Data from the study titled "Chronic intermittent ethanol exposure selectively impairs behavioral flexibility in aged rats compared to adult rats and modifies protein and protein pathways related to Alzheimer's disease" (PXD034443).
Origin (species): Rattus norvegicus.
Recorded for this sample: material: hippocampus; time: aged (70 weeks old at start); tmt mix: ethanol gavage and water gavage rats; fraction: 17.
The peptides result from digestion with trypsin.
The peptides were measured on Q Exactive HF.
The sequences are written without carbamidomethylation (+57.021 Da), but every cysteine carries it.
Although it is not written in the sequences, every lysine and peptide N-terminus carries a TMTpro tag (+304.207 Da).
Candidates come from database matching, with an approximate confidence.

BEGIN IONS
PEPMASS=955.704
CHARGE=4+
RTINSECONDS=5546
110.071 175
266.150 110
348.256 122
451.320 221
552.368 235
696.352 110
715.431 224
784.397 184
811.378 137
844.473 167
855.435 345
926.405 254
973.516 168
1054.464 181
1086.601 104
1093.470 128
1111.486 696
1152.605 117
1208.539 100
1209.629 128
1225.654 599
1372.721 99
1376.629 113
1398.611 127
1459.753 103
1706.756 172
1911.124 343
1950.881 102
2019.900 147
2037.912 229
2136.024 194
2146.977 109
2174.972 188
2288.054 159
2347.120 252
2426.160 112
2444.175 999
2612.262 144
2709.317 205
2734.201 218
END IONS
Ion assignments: no ion series assigned
Candidate: no peptide assigned